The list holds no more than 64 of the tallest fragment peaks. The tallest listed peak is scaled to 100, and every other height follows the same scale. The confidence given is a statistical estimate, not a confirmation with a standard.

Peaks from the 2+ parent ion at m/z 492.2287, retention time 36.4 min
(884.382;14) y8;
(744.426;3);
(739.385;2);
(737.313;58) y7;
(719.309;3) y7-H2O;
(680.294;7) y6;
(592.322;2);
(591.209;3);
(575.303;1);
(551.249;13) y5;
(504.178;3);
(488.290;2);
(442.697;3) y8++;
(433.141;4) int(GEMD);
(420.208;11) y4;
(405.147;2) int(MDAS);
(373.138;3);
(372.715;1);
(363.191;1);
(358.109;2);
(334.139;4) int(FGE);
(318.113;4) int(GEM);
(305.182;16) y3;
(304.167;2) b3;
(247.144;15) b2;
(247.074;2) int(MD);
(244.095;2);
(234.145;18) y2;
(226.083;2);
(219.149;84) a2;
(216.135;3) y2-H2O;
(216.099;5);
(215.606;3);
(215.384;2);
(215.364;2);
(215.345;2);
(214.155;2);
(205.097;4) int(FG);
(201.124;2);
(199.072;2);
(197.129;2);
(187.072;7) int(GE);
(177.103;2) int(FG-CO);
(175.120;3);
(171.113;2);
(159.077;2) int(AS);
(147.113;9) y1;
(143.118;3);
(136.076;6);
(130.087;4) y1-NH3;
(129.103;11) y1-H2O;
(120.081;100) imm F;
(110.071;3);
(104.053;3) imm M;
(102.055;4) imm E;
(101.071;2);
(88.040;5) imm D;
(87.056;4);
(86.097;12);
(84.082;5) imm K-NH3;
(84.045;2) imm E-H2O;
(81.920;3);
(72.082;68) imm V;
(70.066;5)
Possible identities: {"VFGEMDASK": "confident, 99%"}
PTMs: none
Elemental formula: C42H66N10O15S
Monoisotopic mass: 982.4430 Da
Matched intensity: 84%
Bonds covered: 8 of 8
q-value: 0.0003
Source protein: Glyceraldehyde-3-phosphate dehydrogenase (Esi_0378_0002, D7FZL5)
Location: 75-83
Neutral mass: 982.443 Da
Order taken from the database: none

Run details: The biological source of the sample is Ectocarpus siliculosus. Experimental condition: strain: Ec32; material: histones from isolated nuclei; extract: acid-extracted histones, SDS-PAGE gel band, protease digest. Proteins were cut into peptides with trypsin. Mass spectrometer Q Exactive HF-X, fragmentation HCD.